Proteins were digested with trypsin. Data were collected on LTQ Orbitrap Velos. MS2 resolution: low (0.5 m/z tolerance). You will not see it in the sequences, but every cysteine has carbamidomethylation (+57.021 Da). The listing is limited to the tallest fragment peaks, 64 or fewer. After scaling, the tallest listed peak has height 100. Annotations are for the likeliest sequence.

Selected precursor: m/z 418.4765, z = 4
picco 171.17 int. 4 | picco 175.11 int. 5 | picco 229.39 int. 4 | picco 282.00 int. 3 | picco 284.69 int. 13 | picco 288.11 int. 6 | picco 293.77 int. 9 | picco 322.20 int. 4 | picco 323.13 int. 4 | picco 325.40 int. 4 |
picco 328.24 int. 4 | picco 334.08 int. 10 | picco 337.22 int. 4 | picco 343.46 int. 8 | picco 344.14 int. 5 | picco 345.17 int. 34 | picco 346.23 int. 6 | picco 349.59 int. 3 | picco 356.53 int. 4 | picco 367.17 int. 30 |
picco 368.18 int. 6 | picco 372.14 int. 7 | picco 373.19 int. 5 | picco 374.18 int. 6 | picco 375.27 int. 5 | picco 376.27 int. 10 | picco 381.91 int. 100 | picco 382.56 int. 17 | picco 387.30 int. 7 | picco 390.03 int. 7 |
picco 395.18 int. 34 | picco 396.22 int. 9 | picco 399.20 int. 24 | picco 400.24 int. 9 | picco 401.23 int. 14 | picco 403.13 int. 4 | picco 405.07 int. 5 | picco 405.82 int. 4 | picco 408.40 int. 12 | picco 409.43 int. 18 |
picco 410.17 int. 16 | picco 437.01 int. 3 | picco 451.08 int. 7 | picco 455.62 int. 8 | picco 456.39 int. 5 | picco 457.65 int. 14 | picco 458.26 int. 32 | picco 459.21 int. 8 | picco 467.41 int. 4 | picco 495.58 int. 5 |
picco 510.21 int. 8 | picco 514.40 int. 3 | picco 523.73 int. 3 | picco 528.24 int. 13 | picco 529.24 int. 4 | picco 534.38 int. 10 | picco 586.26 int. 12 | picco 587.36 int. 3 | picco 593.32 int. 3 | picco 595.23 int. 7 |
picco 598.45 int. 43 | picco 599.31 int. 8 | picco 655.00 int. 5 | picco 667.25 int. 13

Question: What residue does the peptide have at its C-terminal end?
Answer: Residue: arginine (R).

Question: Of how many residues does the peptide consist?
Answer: 15 residues.

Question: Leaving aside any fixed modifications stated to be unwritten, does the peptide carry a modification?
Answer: No, there is none to report.

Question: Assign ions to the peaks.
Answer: 175.11: y1+, 288.11: y2+, 345.17: y3+, 458.26: y4+, 586.26: y5+, 293.77: y5++, 528.24: b5+, 395.18: b4-H2O+, 534.38: b10-H2O++, 598.45: b11-H2O++, 381.91: b7++ or y10+++, 396.22: b4-H2O+ M+1, 459.21: y4+ M+1, 529.24: b5+ M+1, 587.36: y5+ M+1

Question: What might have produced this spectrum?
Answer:
- EGLIDPHHSVQIGIR - 0.99

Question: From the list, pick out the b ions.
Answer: b5.

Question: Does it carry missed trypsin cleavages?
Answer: No.